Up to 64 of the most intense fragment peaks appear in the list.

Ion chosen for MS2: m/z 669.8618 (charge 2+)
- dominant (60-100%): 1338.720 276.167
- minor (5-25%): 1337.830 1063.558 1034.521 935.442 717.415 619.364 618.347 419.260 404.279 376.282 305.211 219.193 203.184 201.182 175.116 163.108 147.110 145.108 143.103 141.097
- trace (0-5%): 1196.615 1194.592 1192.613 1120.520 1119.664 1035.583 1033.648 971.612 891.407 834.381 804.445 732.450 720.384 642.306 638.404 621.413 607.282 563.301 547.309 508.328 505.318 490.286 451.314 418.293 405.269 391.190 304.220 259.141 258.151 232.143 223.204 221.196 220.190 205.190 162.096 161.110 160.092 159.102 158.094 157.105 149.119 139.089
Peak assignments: 175.116 is y1 +R, 276.167 is y2 +T, 391.190 is y3 +D, 834.381 is y7, 935.442 is y8 +T, 404.279 is b1 +[+304.2054]-V, 505.318 is b2 +T, 619.364 is b3 +N, 732.450 is b4 +L, 1063.558 is b7 +SED, 158.094 is y1-17, 258.151 is y2-18, 259.141 is y2-17, 376.282 is a1, 305.211 is tag ion
Shortlist: {"[+304.2054]-VTNLSEDTR": "99%"}
Modifications: an iTRAQ 8-plex tag on the N-terminus; Mass error: -0.2 ppm; Backbone bonds with an ion: 7 of 8; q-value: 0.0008; Source protein: Eukaryotic translation initiation factor 3 subunit G (EIF3G, O75821); Residues: 243-251; Organism: Homo sapiens; Observed mass: 1337.709 Da; Order not shown by the fragments: S5-E6

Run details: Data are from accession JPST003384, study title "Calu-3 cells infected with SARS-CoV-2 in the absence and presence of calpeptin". The sample comes from Homo sapiens. Conditions of this sample: strain: Calu-3; material: cells. Digestion enzyme: trypsin. The data come from TripleTOF 5600.